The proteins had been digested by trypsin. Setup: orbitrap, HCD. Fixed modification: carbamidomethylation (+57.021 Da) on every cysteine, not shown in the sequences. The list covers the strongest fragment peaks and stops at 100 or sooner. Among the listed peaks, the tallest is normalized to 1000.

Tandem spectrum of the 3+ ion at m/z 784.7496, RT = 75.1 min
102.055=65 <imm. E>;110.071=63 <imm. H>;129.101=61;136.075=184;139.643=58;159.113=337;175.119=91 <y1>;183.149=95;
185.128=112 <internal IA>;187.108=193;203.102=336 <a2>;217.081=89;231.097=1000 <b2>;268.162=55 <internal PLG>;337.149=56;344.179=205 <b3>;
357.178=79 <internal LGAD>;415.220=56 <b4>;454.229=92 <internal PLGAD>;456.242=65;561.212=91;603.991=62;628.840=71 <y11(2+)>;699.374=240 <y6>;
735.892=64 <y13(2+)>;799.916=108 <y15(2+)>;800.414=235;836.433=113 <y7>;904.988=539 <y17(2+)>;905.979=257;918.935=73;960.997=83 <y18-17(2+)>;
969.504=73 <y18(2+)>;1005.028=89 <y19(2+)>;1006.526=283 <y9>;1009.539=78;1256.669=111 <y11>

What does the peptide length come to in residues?
It contains 22 residues.

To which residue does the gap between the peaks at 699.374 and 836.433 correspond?
Between the peaks lies a gap of 137.059, matching histidine (H), for which the residue mass is 137.059.

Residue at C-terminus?
Residue: arginine (R).

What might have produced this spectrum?
TEIAEPLGADVHIGLHPGEQLR, 0.99

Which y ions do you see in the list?
y1, y6, y7, y9, y11, y13, y15, y17, y18 and y19.